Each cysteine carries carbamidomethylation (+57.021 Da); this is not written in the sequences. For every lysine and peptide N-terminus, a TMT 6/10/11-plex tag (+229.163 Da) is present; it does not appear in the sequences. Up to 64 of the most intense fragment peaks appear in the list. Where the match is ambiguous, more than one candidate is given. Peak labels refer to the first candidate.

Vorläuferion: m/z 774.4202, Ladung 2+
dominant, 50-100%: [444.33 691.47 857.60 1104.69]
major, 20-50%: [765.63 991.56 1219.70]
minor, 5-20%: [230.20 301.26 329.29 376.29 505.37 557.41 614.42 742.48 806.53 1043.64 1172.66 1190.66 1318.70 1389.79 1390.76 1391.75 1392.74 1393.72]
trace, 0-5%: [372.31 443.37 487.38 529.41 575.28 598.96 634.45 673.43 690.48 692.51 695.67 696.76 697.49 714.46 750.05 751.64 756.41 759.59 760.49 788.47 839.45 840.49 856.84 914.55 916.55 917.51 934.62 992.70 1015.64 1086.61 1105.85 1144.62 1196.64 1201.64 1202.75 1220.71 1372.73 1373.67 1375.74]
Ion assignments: y(1) = 376.29; y(2) = 505.37; y(3) = 634.45; y(4) = 691.47; y(5) = 806.53; y(6) = 934.62; y(7) = 991.56; y(8) = 1104.69; y(9) = 1219.70; b(1) = 329.29; b(2) = 444.33; b(3) = 557.41; b(4) = 614.42; b(5) = 742.48; b(6) = 857.60; b(7) = 914.55; b(8) = 1043.64; b(9) = 1172.66; y(2)-H2O = 487.38; y(4)-H2O = 673.43; y(5)-H2O = 788.47; y(6)-H2O = 916.55; y(6)-NH3 = 917.51; y(8)-H2O = 1086.61; y(9)-H2O = 1201.64; a(1) = 301.26; a(3) = 529.41; a(5) = 714.46; precursor-H2O^2 = 765.63; y(4) isotope = 692.51; y(7) isotope = 992.70; y(8) isotope = 1105.85; y(9) isotope = 1220.71
First choice: VDLGQN[Deamidated]GEEK 0.99
Modified residues: deamidation on N6
Molecular formula: C60[13C]8H112N14[15N]2O24
Error: +0.9 ppm
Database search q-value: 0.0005
Measured neutral mass: 1546.826 Da
Stretches of unproven order: none

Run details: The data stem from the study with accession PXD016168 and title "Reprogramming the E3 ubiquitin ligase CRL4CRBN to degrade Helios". Species of origin: Homo sapiens. Enzyme: trypsin. Recorded with CID fragmentation (instrument: Orbitrap Fusion Lumos). Fragments were measured at unit resolution, so match them within 0.5 m/z.